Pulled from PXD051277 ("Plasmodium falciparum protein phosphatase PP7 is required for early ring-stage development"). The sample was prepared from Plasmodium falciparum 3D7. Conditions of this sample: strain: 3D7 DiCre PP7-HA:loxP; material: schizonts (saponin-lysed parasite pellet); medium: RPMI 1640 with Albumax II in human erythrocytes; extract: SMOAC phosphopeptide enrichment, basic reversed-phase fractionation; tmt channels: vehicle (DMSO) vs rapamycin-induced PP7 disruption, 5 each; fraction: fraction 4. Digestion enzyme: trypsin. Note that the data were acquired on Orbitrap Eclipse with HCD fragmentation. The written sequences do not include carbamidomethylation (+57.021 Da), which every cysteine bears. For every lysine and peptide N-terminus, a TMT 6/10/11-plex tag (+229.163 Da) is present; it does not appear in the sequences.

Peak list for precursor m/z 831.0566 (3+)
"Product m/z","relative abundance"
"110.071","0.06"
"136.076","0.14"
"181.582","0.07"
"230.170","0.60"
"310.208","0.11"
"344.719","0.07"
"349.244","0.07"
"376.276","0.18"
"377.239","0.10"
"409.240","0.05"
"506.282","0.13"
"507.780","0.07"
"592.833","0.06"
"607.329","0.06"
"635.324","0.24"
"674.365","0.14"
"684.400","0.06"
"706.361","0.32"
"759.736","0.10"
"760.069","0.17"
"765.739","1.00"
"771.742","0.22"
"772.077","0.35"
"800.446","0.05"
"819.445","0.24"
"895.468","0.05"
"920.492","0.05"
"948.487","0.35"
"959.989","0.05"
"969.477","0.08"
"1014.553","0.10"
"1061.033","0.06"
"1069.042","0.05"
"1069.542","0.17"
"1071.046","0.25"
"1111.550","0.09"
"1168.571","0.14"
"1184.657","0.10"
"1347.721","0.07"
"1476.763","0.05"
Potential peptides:
#1 FEEALEYGIS[Phospho]QES[Phospho]SRK: moderate, 80%
#2 FEEALEYGIS[Phospho]QESS[Phospho]RK: very low, 15%
Positional isomers that this scan does not fully resolve.
Protein match: Kelch domain-containing protein, putative (PF3D7_1468100, Q8IKF6)
Position in protein: 1965-1980
Protein's organism: Plasmodium falciparum
Measured neutral mass: 2490.148 Da
Peak annotations, taking the likeliest candidate:
  136.076 immonium Y
  230.170 intact tag
  310.208 y3^2+
  344.719 y4-H3PO4^2+
  349.244 a1
  376.276 y1
  377.239 b1
  409.240 y5-H3PO4^2+
  506.282 b2
  607.329 a3
  635.324 b3
  706.361 b4
  819.445 b5
  920.492 a6
  948.487 b6
  1111.550 b7
  1168.571 b8